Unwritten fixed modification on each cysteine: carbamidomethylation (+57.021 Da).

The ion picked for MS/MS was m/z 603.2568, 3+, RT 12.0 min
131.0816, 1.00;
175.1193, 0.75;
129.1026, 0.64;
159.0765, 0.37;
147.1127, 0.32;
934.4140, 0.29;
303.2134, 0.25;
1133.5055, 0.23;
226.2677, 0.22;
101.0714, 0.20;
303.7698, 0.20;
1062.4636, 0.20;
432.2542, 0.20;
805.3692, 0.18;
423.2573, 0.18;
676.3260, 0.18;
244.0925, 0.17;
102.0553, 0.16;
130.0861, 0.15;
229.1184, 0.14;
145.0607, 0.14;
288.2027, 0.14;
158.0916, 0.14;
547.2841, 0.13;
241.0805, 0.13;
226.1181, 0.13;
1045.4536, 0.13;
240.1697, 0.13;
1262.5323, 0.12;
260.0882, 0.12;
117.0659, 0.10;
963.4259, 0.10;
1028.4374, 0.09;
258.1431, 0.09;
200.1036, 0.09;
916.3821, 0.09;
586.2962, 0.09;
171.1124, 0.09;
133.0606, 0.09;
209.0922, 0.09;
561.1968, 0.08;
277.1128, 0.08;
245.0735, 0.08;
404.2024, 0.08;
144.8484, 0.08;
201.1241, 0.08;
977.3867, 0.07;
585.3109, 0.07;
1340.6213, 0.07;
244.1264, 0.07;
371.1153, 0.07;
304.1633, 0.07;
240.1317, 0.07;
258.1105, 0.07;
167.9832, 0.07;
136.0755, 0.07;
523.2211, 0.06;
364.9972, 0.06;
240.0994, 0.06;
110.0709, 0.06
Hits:
  SASGDQEAQEEEDEKR - confident, 99%
Molecular formula: C69H110N22O35
Error: -1.0 ppm
Share of listed intensity explained: 55%
Precursor neutral mass: 1806.749 Da
Ion assignments:
mz,ion
101.0714,Q immonium
102.0553,E immonium
117.0659,internal-SG-CO
131.0816,a2
145.0607,internal-SG
158.0916,y1-NH3
159.0765,b2
175.1193,y1
200.1036,internal-AQ
240.0994,internal-QE-H2O
244.0925,internal-DQ
258.1105,internal-QE
258.1431,internal-EK
260.0882,internal-SGD
303.2134,y2
432.2542,y3
523.2211,y8-NH3 2+
547.2841,y4
676.3260,y5
805.3692,y6
934.4140,y7
1045.4536,y8-NH3
1062.4636,y8
1133.5055,y9

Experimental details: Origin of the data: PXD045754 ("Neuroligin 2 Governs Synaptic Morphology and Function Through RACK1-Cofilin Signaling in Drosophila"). Species of origin: Drosophila melanogaster. The sample: extract: affinity pull-down. The peptides result from digestion with trypsin. Acquisition details: instrument Q Exactive, fragmentation HCD.